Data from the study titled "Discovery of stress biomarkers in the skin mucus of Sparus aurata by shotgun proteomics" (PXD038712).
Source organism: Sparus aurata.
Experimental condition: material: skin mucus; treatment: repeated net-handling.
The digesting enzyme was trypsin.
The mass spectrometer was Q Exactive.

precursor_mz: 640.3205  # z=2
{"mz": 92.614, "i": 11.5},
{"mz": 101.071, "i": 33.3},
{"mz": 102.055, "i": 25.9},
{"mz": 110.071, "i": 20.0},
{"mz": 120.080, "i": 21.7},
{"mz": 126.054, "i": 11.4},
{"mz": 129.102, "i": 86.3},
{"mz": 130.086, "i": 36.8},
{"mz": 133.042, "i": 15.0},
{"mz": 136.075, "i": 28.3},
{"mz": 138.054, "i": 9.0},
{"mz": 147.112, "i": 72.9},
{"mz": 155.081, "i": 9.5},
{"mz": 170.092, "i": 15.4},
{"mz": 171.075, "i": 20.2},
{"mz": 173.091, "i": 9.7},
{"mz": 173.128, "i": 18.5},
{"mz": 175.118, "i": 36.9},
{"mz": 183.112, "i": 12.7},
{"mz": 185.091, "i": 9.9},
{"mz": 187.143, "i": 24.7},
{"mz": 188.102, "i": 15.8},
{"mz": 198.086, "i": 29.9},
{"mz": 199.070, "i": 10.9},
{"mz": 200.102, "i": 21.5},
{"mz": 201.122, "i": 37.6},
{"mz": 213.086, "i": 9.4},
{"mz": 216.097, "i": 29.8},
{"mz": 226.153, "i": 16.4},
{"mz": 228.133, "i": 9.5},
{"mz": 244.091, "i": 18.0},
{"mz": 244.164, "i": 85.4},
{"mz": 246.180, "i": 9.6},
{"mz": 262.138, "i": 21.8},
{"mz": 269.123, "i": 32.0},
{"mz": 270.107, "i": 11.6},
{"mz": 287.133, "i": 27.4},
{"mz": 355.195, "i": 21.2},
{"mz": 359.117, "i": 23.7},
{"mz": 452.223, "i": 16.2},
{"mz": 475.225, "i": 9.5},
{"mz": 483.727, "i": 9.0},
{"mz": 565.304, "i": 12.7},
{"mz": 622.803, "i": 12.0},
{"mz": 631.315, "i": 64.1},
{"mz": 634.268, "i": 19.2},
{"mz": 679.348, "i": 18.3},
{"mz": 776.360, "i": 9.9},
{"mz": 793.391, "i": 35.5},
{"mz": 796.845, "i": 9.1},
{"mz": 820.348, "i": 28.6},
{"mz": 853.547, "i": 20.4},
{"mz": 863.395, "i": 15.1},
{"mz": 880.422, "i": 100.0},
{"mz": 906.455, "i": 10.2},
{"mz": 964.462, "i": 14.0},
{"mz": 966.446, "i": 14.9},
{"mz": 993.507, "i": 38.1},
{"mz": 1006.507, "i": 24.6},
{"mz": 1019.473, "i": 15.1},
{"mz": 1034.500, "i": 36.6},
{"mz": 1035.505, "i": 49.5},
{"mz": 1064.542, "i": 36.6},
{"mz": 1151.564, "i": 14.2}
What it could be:
* QSALSNNLNYR, 0.99
PTMs: none
Formula: C53H86N18O19
Precursor error: -4.1 ppm
Intensity explained: 39%
From protein: Exosome complex exonuclease RRP44 (DIS3, A0A671TU16)
Species: Sparus aurata
Neutral mass: 1278.626 Da
Stretches of unproven order: N9-Y10
Assigned peaks:
- a1, 101.071
- imm. Y, 136.075
- y1, 175.118
- a2, 188.102
- b2-H2O, 198.086
- b2-NH3, 199.070
- b2, 216.097
- b3-H2O, 269.123
- b3-NH3, 270.107
- b3, 287.133
- y3, 452.223
- y4, 565.304
- precursor-H2O++, 631.315
- y5, 679.348
- y6-NH3, 776.360
- y6, 793.391
- y7-NH3, 863.395
- y7, 880.422
- y8, 993.507
- y9, 1064.542
- y10, 1151.564